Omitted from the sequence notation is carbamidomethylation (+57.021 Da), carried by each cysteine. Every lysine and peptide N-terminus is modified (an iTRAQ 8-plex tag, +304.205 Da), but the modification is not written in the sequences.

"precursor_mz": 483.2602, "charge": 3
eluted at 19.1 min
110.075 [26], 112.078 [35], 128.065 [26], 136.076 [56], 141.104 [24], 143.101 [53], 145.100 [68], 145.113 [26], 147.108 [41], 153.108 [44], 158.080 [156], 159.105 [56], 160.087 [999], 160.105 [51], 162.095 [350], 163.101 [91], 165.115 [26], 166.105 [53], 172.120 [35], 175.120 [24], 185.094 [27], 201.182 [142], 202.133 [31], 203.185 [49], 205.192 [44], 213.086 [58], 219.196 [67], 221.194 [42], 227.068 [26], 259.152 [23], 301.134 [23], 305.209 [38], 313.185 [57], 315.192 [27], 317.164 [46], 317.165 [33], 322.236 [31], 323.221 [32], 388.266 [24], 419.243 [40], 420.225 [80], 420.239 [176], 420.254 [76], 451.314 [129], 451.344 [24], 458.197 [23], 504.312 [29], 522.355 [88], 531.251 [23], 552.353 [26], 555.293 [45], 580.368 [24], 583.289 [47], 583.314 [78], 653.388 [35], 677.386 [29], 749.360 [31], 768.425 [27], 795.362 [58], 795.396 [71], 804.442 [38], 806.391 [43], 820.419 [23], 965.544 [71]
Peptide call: DYPDMAK (confidence 99%)
Modified residues: only the fixed ones
Mass error: -3.5 ppm
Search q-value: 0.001
Source protein: Sterol carrier protein 2 (Scp2, P32020)
Protein positions: 34-40
Peak annotations:
136.076: Y immonium
420.239: b1
451.314: y1
522.355: y2
583.314: b2
653.388: y3
768.425: y4
795.396: b4

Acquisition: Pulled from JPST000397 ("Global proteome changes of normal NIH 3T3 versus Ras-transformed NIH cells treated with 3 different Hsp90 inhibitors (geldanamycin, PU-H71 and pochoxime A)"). The sample is from Mus musculus. Experimental condition: material: cultured fibroblast cells; time: 24 h treatment; medium: DMEM with 10% fetal bovine serum; mixed in run: normal NIH-3T3 and Ras-transformed NIH-3T3 cells treated with vehicle (DMSO), geldanamycin, PU-H71 or pochoxime A. Proteins were proteolysed with trypsin. The instrument was TripleTOF 5600.